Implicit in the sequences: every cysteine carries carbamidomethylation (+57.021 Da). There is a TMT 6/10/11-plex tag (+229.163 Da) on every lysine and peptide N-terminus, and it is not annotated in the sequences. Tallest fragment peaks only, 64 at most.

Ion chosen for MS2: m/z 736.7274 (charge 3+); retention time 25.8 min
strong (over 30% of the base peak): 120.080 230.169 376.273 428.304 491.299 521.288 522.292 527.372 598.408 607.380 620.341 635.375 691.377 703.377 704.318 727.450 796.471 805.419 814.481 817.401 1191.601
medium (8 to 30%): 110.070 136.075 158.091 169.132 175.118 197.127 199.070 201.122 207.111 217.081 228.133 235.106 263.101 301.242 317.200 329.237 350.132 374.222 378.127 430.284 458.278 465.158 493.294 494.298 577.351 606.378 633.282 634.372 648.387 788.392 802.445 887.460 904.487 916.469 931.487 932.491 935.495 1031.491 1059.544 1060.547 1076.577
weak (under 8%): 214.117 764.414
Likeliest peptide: VVVAESFDDIVNAEDK (99%)
Elemental formula: C92[13C]8H160N20[15N]2O33; Calculated monoisotopic mass: 2207.1727 Da; Matched intensity: 61%; Bond coverage: 14 of 15; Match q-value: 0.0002; Order not fixed by the main ion series: F7-D8
Fragment annotation: 120.080 = immonium F, 1191.601 = b9, 230.169 = cleaved tag, 727.450 = b5, 376.273 = y1, 527.372 = b3, 598.408 = b4, 814.481 = b6, 805.419 = y5, 620.341 = y3, 428.304 = b2, 491.299 = y2, 796.471 = b6-H2O, 691.377 = y4, 904.487 = y6, 329.237 = b1, 207.111 = internal-SF-CO, 788.392 = y5-NH3, 235.106 = internal-SF, 1076.577 = b8, 378.127 = internal-FDD, 263.101 = internal-FD, 301.242 = a1, 199.070 = internal-ES-H2O, 887.460 = y6-NH3, 350.132 = internal-SFD, 217.081 = internal-ES, 465.158 = internal-SFDD, 214.117 = internal-VN

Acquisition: Enzyme used for proteolysis: trypsin. Ion dissociation was performed by HCD.